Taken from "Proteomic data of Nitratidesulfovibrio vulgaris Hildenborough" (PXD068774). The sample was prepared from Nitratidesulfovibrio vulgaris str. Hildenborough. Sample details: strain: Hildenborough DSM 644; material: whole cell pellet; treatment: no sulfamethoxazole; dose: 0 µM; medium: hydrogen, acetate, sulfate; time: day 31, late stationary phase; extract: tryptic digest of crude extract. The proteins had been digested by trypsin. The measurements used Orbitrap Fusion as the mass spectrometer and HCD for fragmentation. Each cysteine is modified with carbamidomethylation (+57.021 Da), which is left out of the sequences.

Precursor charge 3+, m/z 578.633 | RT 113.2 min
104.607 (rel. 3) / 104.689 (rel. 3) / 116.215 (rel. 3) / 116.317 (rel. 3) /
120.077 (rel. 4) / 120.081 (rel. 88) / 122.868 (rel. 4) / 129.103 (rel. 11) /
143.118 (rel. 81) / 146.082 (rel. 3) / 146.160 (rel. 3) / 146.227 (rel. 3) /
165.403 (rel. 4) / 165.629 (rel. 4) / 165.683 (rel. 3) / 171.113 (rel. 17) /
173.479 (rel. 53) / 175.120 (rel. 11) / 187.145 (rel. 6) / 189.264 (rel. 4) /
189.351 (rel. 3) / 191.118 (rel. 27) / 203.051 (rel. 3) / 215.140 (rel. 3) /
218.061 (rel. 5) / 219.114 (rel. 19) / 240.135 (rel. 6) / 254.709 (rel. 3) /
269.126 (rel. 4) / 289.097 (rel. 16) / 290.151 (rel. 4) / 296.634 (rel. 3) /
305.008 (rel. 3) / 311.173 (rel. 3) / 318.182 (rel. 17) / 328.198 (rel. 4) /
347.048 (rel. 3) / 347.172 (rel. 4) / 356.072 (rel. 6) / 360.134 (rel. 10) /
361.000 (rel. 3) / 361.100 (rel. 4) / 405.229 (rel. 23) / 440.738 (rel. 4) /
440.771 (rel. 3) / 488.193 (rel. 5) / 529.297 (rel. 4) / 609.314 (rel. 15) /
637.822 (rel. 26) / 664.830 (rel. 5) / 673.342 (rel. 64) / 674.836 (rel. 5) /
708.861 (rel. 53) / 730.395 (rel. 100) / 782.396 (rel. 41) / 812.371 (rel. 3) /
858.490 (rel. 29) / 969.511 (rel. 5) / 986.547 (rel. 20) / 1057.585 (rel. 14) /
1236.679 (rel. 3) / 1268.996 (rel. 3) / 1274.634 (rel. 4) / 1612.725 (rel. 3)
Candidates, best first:
  GIFAAGCAQKPLDVMR (0.99)
Modifications: only the fixed ones; Theoretical neutral mass: 1732.8753 Da; Backbone bonds with an ion: 11 of 15; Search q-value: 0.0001; From protein: Heterodisulfide reductase, putative (DVU_0848, Q72DT1); Location: 378-393; Species: Nitratidesulfovibrio vulgaris; Neutral mass: 1732.877 Da; Order taken from the database: G1-I2, P11-D13, V14-M15
Fragment annotation:
120.081 imm. F
143.118 a2+
171.113 b2+
175.120 y1+
191.118 int FA-CO
218.061 int GC
219.114 int FA
289.097 int AGC
290.151 int FAA
318.182 b3+
328.198 int AQK
347.172 int FAAG
360.134 int CAQ
405.229 y3+
529.297 y9++
609.314 y10++
637.822 y11++
664.830 y12-NH3++
673.342 y12++
708.861 y13++
730.395 y6+
782.396 y14++
858.490 y7+
986.547 y8+
1057.585 y9+
1274.634 y11+